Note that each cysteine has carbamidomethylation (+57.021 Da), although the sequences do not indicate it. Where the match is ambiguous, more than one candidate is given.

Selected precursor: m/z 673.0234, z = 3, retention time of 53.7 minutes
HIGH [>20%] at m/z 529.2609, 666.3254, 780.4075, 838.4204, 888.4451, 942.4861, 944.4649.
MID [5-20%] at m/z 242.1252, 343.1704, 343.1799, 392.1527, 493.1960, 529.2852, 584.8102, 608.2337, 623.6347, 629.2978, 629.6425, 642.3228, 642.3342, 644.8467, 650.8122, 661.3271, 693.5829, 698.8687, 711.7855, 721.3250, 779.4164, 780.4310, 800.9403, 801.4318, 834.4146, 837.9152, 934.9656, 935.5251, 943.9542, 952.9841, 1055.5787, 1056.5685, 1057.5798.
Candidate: LQTDYLDILYLHWPAR
ID confidence: 0.99
Theoretical neutral mass: 2016.0469 Da
From protein: Aldo/keto reductase (Q27SQ2)
Identified fragments: 888.4451 (y14^2) | 666.3254 (y5) | 942.4861 (y7) | 944.4649 (b8-H2O) | 838.4204 (b13^2 iso1) | 837.9152 (b13^2) | 584.8102 (y9^2) | 698.8687 (y11^2) | 779.4164 (y6) | 642.3342 (y10^2) | 343.1799 (b3) | 1057.5798 (b9-H2O) | 529.2852 (y4) | 1056.5685 (y8 iso1) | 943.9542 (y15-NH3^2) | 780.4310 (y12^2) | 1055.5787 (y8)

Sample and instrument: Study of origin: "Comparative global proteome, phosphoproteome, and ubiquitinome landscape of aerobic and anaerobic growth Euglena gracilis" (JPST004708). The sample comes from Euglena gracilis. Proteins were proteolysed with trypsin.